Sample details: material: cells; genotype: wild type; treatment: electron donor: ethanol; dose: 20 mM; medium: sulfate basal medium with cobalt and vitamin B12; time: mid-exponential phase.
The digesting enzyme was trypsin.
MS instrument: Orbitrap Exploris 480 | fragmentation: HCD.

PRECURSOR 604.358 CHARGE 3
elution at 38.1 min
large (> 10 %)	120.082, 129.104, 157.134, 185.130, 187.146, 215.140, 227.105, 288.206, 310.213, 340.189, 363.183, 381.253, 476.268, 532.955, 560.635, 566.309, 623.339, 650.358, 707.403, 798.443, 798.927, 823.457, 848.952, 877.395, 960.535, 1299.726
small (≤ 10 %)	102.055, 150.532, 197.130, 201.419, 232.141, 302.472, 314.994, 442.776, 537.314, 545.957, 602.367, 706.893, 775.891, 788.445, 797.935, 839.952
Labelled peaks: 232.141 y2 +GR | 602.367 y5 +KIE | 788.445 y6 +W | 960.535 y8 +TA | 537.314 y9++ +I | 1299.726 y11 +PE | 650.358 y11++ | 706.893 y12++ +I | 185.130 b2 +AL | 381.253 b4-H2O | 157.134 a2 | 340.189 int IPE | 102.055 imm. E
Rank 1: ALLTIPEITAWKIEGR
Probability: 99%
PTMs: none | Calculated mass: 1810.0353 Da | Precursor neutral mass: 1810.052 Da | Order taken from the database: A1-L2, L3-T4, P6-E7, T9-A10, K12-E14, G15-R16
Probably co-isolated: FIKDDEELSLFLMGR [z=3] - 363.183 y3 | 476.268 y4 | 623.339 y5 | 823.457 y7 | 877.395 b7